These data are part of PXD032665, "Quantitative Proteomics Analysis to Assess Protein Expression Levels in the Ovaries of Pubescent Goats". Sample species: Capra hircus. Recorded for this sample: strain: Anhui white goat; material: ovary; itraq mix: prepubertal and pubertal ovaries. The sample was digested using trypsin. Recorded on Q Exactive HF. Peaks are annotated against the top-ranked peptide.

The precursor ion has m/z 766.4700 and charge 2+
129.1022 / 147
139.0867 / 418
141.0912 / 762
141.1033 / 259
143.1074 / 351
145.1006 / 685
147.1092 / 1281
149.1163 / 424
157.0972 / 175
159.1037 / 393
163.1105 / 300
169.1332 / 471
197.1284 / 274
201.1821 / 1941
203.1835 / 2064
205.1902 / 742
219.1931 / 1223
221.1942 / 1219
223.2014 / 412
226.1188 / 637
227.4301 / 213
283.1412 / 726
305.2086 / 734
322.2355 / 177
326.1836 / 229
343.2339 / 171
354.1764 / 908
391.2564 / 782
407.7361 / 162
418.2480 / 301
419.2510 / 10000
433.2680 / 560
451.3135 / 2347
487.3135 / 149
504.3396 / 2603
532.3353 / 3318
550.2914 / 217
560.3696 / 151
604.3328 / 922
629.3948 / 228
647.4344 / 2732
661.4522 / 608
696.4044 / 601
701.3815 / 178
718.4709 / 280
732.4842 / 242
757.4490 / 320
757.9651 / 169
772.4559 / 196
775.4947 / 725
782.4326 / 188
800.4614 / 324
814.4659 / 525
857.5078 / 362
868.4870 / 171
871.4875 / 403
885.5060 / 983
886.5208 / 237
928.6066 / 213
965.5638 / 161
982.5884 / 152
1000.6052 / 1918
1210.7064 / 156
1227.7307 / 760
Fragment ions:
451.3135,y1
647.4344,y3
718.4709,y4
775.4947,y5
1000.6052,y7
419.2510,b1
532.3353,b2
629.3948,b3
757.4490,b4
814.4659,b5
885.5060,b6
886.5208,y6-NH3
868.4870,b6-NH3
391.2564,a1
504.3396,a2
857.5078,a6
757.9651,prec-NH3 2+
169.1332,int. PV-CO
197.1284,int. PV
226.1188,int. PQ
354.1764,int. PQGA
550.2914,int. PQGAPV
305.2086,intact tag
Best candidate: [iTRAQ8plex]-NIPQGAPVK[iTRAQ8plex] (0.99)
Chemical formula: C55[13C]14H118N18[15N]2O18; Explained intensity: 60%